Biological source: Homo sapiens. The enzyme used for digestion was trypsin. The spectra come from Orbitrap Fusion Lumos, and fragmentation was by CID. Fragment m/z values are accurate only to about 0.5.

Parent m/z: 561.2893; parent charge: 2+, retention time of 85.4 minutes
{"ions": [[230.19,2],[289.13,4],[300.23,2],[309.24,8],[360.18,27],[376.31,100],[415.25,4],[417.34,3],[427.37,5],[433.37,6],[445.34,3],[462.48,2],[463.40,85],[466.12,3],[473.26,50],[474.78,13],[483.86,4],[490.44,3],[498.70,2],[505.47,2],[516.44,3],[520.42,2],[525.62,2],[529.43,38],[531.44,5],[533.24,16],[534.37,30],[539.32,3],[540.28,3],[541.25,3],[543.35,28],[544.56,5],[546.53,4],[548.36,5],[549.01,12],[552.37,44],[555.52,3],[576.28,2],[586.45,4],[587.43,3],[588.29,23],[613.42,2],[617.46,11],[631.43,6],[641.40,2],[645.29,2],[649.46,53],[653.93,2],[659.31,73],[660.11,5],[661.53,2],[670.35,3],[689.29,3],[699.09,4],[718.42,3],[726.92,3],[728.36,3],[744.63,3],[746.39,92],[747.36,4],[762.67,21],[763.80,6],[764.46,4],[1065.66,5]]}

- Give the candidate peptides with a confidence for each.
    [Acetyl]-MDALDASK[TMT6plex] (confidence 0.99)

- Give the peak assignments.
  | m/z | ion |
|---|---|
| 289.13 | b2 |
| 360.18 | b3 |
| 376.31 | y1 |
| 417.34 | y6^2 |
| 463.40 | y2 |
| 473.26 | b4 |
| 474.78 | y7^2 |
| 516.44 | y3-18 |
| 534.37 | y3 |
| 552.37 | precursor-18^2 |
| 588.29 | b5 |
| 631.43 | y4-18 |
| 641.40 | b6-18 |
| 649.46 | y4 |
| 659.31 | b6 |
| 728.36 | b7-18 |
| 746.39 | b7 |
| 747.36 | b7 isotope |
| 762.67 | y5 |
| 763.80 | y5 isotope |

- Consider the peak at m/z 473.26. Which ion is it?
  Identity of m/z 473.26: b4 - the first 4 residues (MDAL), charge 1+.

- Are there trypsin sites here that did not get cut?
  There are none.

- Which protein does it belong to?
  Ubiquitin-like modifier-activating enzyme 7 (UBA7, P41226), residues 1 to 8.

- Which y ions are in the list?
  y1, y2, y3, y4, y5, y6 and y7.